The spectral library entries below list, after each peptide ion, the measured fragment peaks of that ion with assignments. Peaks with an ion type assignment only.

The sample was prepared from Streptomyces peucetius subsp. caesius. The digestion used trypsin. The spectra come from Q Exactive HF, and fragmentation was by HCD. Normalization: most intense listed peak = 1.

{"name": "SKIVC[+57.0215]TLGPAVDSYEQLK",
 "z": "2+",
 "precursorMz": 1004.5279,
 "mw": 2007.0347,
 "ms2": {"216.13": [0.55, "b2"],"226.12": [0.07, "int(GPA)"],"260.20": [0.10, "y2"],"311.21": [0.32, "b3-H2O"],"329.22": [0.40, "b3"],"341.25": [0.09, "int(KIV)"],"370.25": [0.14, "y3-H2O"],"371.23": [0.10, "y3-NH3"],"373.17": [0.18, "int(AVDS)"],"388.26": [0.14, "y3"],"517.30": [0.15, "y4"],"588.32": [0.12, "b5"],"671.35": [0.09, "b6-H2O"],"689.36": [0.09, "b6"],"767.39": [0.40, "y6"],"784.43": [0.13, "b7-H2O"],"802.45": [0.17, "b7"],"859.46": [0.14, "b8"],"882.41": [0.15, "y7"],"1149.58": [0.59, "y10"],"1206.60": [1.00, "y11"],"1420.73": [0.27, "y13"],"1580.78": [0.30, "y14"],"1679.84": [0.23, "y15"]}}
Confidence: 99%